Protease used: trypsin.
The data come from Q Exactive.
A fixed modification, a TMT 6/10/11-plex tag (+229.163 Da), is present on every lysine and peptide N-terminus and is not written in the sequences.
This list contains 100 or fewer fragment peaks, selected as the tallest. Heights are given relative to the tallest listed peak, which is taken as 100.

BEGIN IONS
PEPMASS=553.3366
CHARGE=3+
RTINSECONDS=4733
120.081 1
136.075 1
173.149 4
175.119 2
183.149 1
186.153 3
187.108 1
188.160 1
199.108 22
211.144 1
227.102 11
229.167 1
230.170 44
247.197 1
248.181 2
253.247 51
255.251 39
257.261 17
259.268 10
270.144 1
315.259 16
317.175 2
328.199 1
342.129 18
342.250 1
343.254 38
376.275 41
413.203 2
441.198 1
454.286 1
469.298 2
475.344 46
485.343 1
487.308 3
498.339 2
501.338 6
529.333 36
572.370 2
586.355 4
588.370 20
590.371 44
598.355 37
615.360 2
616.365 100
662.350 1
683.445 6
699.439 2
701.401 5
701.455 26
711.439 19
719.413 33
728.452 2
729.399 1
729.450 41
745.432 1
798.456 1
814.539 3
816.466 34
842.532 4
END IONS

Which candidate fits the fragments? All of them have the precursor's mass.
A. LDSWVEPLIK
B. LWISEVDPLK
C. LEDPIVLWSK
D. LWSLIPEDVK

D
Matched b and y fragment ions: 2 for A, 4 for B, 2 for C and 10 for D.

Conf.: 99%
What each peak is: 183.149: internal-IP-CO, 199.108: internal-PE-CO, 211.144: internal-IP, 227.102: internal-PE, 230.170: intact tag, 315.259: a1, 342.129: internal-PED, 343.254: b1, 376.275: y1, 441.198: internal-PEDV, 475.344: y2, 501.338: a2, 529.333: b2, 588.370: a3, 590.371: y3, 598.355: b3-H2O, 616.365: b3, 701.401: y4-H2O, 701.455: a4, 711.439: b4-H2O, 719.413: y4, 729.450: b4, 798.456: y5-H2O, 814.539: a5, 816.466: y5, 842.532: b5